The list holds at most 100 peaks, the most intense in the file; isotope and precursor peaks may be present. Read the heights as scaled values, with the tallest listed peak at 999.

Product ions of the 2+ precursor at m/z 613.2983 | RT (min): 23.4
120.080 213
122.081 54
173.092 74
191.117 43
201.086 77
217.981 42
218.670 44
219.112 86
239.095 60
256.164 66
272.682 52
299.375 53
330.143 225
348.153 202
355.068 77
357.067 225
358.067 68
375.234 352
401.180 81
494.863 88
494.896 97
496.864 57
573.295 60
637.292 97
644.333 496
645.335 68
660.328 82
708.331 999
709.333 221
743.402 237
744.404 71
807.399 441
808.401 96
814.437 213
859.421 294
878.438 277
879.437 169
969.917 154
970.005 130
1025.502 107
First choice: EAFAVAM[Oxidation]DTRV
Estimated confidence: 99%
Other contenders: none close
Chemical formula: C52H84N14O18S
Monoisotopic mass: 1224.5809 Da
Error: +1.0 ppm
Matched intensity: 75%
Backbone bonds with an ion: 6 of 10
Source protein: Uncharacterized protein (SS50377_12206, V6LTA0)
Position in protein: 336-346
Residues the ladder does not order: E1-A2, M7-D8, T9-V11
Labelled peaks: 375.234 [y3]; 637.292 [y5]; 708.331 [y6]; 807.399 [y7]; 878.438 [y8]; 1025.502 [y9]; 201.086 [b2]; 348.153 [b3]; 573.295 [y5-CH4SO]; 644.333 [y6-CH4SO]; 743.402 [y7-CH4SO]; 814.437 [y8-CH4SO]; 330.143 [b3-H2O]; 401.180 [b4-H2O]; 173.092 [a2]; 191.117 [int. AF-CO]; 219.112 [int. AF]; 120.080 [F immonium]; 645.335 [y6-CH4SO+i]; 709.333 [y6+i]; 744.404 [y7-CH4SO+i]; 808.401 [y7+i]; 879.437 [y8+i]

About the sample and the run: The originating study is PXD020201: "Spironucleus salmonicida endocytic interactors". Material from Spironucleus salmonicida was analysed. The study looks at the endocytic system of Giardia lamblia and related metamonads, including clathrin heavy chain (CHC) and light chain across lineages. For Spironucleus salmonicida, HA-tagged CHC interactors were identified by native (non-cross-linked) co-immunoprecipitation, with co-IPs from non-transgenic wild-type parasites as controls. Digestion of the proteins employed trypsin. Analysis was carried out on Orbitrap Fusion Lumos.